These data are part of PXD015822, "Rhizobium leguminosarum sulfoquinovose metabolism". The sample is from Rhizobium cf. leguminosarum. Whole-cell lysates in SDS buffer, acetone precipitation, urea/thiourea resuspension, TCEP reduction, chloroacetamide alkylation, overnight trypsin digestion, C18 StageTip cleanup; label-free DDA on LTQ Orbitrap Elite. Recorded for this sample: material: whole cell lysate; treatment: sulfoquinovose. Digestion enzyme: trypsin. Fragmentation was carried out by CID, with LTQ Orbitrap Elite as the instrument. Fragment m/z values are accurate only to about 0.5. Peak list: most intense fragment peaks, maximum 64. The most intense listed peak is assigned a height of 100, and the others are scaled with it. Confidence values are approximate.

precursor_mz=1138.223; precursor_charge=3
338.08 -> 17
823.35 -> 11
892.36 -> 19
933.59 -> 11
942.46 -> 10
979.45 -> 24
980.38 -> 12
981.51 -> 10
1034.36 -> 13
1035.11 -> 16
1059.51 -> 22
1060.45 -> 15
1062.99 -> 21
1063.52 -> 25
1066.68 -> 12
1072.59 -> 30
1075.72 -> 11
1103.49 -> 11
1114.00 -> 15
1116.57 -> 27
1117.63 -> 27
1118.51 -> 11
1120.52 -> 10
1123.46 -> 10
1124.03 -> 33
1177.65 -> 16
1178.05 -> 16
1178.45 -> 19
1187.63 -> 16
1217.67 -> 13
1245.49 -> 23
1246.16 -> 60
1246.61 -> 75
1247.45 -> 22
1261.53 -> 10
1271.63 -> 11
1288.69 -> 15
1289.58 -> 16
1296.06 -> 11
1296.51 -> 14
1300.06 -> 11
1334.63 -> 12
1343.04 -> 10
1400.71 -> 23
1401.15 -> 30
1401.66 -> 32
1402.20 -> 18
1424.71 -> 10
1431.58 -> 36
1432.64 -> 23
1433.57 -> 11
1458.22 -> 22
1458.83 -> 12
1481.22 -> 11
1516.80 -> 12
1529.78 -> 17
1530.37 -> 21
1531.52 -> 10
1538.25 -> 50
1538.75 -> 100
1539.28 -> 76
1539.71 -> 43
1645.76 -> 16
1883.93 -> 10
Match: TPNGENPLVHGATPILGVDVWEHSYYIDYR (99%)
Mods: none
Theoretical neutral mass: 3411.6524 Da
Matched intensity: 45%
Bond coverage: 17 of 29
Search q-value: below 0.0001
Order taken from the database: T1-P2, G4-E5, P7-L8, G11-A12, P14-V18, E22-H23, Y25-I27, Y29-R30
Peak annotations:
y2+ 338.08
b8+ 823.35
y6+ 892.36
b19++ 942.46
y7+ 979.45
y7+ 13C 980.38
y27+++ 1034.36
b10+ 1059.51
b10+ 13C 1060.45
y17++ 1063.52
y28+++ 1072.59
b21-H2O++ 1075.72
y18++ 1114.00
y8+ or b11+ 1116.57
y20++ 1178.05
b12+ 1187.63
b23++ 1217.67
y9+ 1245.49
y21++ 1246.16
b24++ 1261.53
b13-NH3+ 1271.63
b13+ 1288.69
y22++ 1296.06
b25++ or y23-H2O++ 1343.04
y24++ 1401.15
y10+ 1431.58
y10+ 13C 1432.64
y25++ 1458.22
b27++ 1481.22
b28++ 1538.25
y12+ 1645.76